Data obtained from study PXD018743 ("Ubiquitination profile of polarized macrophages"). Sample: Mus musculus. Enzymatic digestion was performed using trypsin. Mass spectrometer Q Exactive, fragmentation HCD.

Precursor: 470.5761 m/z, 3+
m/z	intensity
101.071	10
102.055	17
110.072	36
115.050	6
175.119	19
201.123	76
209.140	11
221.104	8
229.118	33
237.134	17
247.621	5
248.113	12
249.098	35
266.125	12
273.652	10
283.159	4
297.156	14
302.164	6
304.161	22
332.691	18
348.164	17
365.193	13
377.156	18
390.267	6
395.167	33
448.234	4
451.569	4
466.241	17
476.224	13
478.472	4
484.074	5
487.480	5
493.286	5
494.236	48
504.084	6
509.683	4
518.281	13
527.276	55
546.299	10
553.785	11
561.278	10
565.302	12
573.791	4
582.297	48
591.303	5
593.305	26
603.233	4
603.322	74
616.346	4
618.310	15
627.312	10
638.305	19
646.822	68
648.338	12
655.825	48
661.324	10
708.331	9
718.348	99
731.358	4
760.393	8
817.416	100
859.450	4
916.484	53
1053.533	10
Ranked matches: {"VEQHVVDGK[GG]ER": "99%"}
Mods: a diglycine remnant of ubiquitin on K9
Chemical formula: C58H96N20O21
Monoisotopic mass: 1408.7059 Da
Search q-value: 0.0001
Source protein: RNA-splicing ligase RtcB homolog (Rtcb, Q99LF4)
Species: Mus musculus
Order not fixed by the main ion series: none
Peak assignments: 101.071 immonium Q, 102.055 immonium E, 110.072 immonium H, 175.119 y1, 201.123 a2, 209.140 internal HV-CO, 229.118 b2, 237.134 internal HV, 247.621 b4^2, 266.125 internal QH, 273.652 y3^2, 297.156 b5^2, 302.164 y4^2, 304.161 y2, 365.193 internal QHV, 377.156 internal EQH-H2O, 395.167 internal EQH, 466.241 a4, 476.224 b4-H2O, 494.236 b4, 527.276 y8^2, 546.299 y3, 553.785 b9^2, 582.297 y9-H2O^2, 591.303 y9^2, 593.305 b5, 603.322 y4, 618.310 b10^2, 646.822 y10-H2O^2, 655.825 y10^2, 718.348 y5, 817.416 y6, 916.484 y7, 1053.533 y8